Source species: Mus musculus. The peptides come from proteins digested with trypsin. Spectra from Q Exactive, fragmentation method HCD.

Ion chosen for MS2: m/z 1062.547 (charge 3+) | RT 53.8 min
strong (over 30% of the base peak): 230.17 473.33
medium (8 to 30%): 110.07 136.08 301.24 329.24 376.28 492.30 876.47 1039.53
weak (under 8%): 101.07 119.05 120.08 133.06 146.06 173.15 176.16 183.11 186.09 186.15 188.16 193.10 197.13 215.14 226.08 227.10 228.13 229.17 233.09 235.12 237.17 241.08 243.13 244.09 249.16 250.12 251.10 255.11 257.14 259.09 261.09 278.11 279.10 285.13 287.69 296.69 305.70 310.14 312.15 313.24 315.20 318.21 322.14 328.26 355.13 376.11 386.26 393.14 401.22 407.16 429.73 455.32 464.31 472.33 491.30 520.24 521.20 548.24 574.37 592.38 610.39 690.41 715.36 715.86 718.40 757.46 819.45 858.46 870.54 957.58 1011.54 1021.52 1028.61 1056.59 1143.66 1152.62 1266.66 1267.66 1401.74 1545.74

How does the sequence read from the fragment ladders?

Taking the precursor at m/z 1062.547 with its charge of 3+, we get a neutral mass of 3184.619 Da.

y-ion ladder, read starting at the C-terminus, from H2O plus a proton (19.018):
y1 376.28: +357.26 = K(+229.16)
y2 473.33: +97.05 = P
y3 610.39: +137.06 = H
y4 757.46: +147.07 = F
y5 870.54: +113.08 = L/I
y6 957.58: +87.04 = S
y7 1028.61: +71.03 = A
Beyond the last y ion, up to the whole peptide (MH+): 2157.02 = an unresolved gap

b series, read from the N-terminus, starting from a proton (1.007):
b1 329.24: +328.23 = V with the terminal +229.16
b2 492.30: +163.06 = Y
b4 718.40: +226.10 = possibly E + P (order not shown)
b5 819.45: +101.05 = T
b6 876.47: +57.02 = G
b7 1039.53: +163.06 = Y
b8 1152.62: +113.09 = L/I
b9 1266.66: +114.04 = N

Given the precursor mass, the b ion at 1266.66 and the y ion at 1028.61 break bonds that are 891.36 apart: an unresolved gap

Result: [TMT6plex]-VY[226.10]TGYLN[891.36]ASLFHPK[TMT6plex], incomplete where a mass is shown. Mass does not tell L from I, so L stands for either.

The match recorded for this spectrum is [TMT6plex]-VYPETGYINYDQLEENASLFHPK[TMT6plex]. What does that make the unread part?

226.10 = PE (calculated 226.095)
891.36 = YDQLEEN (calculated 891.361)
Peptide mass: 3184.612 Da (calculated).

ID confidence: very strong
Labelled peaks: 376.28: y1 | 473.33: y2 | 237.17: y2++ | 610.39: y3 | 305.70: y3++ | 757.46: y4 | 870.54: y5 | 957.58: y6 | 1028.61: y7 | 329.24: b1 | 492.30: b2 | 718.40: b4 | 819.45: b5 | 876.47: b6 | 1039.53: b7 | 1152.62: b8 | 1266.66: b9 | 455.32: y2-H2O | 592.38: y3-H2O | 858.46: b6-H2O | 1021.52: b7-H2O | 301.24: a1 | 464.31: a2 | 690.41: a4 | 1011.54: a7 | 186.09: int(NA) | 215.14: int(LE-CO) | 227.10: int(PE) | 228.13: int(IN) | 235.12: int(HP) | 241.08: int(EE-H2O) | 243.13: int(LE) | 244.09: int(DQ) | 250.12: int(NY-CO) | 251.10: int(YD-CO) | 257.14: int(FH-CO) | 259.09: int(EE) | 278.11: int(NY) | 279.10: int(YD) | 285.13: int(FH) | 322.14: int(TGY) | 393.14: int(NYD) | 407.16: int(YDQ) | 520.24: int(YDQL) | 521.20: int(NYDQ) | 548.24: int(PETGY) | 101.07: Q immonium | 110.07: H immonium | 120.08: F immonium | 136.08: Y immonium | 230.17: tag ion | 1267.66: b9 13C